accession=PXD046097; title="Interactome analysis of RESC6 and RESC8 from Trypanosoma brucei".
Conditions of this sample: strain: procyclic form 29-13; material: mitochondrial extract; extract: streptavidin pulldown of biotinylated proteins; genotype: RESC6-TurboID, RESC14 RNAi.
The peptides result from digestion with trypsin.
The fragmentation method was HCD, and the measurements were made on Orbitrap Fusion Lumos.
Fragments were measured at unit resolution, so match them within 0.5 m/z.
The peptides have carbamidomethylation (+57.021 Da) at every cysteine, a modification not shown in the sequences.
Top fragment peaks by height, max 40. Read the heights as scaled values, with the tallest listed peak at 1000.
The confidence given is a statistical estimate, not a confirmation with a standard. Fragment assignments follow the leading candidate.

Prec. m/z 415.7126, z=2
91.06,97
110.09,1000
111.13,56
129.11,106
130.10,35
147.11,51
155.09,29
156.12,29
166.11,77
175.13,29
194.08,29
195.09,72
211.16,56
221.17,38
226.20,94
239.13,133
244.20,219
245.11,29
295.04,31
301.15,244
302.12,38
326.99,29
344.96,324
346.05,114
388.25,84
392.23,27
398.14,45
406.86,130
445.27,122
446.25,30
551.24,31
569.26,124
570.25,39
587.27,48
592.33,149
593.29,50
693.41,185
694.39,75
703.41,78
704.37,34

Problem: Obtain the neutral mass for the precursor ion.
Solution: (m/z − 1.00728) × 2 = 829.411 Da.

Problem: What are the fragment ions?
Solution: 147.11 (y1), 244.20 (y2), 301.15 (y3), 388.25 (y4), 445.27 (y5), 592.33 (y6), 693.41 (y7), 239.13 (b2), 587.27 (b6), 129.11 (y1-H2O), 226.20 (y2-H2O), 221.17 (b2-H2O), 569.26 (b6-H2O), 211.16 (a2), 406.86 (prec-H2O^2), 446.25 (y5 13C), 570.25 (b6-H2O 13C), 593.29 (y6 13C), 694.39 (y7 13C)

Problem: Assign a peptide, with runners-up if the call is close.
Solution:
1) HTFGSGPK - 99%

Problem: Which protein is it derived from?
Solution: Uncharacterized protein (Tb03.25B21.124, Q57XJ6), residues 354 to 361.

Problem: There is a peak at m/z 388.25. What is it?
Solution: m/z 388.25 is labelled y4, which refers to the last 4 residues (SGPK), charge 1+.